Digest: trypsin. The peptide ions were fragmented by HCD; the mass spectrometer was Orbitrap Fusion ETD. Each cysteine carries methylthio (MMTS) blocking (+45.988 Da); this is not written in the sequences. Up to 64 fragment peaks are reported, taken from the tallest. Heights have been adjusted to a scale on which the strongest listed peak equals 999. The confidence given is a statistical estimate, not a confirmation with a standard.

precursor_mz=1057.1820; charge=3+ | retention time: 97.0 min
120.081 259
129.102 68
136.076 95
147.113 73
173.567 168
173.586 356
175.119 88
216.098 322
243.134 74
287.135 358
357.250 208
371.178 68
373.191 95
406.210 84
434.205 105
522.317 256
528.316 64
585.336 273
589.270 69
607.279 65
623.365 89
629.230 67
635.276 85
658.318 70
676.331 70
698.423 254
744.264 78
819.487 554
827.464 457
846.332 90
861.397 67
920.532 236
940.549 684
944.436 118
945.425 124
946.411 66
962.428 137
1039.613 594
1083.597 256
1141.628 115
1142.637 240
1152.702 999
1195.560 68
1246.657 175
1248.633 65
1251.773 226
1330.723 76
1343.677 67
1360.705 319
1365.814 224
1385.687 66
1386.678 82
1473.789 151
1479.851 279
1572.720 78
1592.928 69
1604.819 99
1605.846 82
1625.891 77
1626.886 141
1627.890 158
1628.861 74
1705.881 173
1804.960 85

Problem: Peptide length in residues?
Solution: 28 residues long.

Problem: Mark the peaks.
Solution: 175.119 y1 +R, 522.317 y4 +PHL, 623.365 y5 +T, 819.487 y7 +PV, 920.532 y8 +T, 1083.597 y9 +Y, 1246.657 y10 +Y, 1360.705 y11 +N, 1473.789 y12 +I, 1604.819 y13 +M, 1705.881 y14 +T, 1804.960 y15 +V, 216.098 b2 +SQ, 287.135 b3 +A, 434.205 b4 +F, 676.331 b6 +LE, 1343.677 y11-17, 658.318 b6-18, 406.210 a4, 120.081 Imm-F, 136.076 Imm-Y

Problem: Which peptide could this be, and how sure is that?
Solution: SQAFLEMASEEAAVTMINYYTPVTPHLR [secure, 99%]

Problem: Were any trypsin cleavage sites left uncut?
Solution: It has none.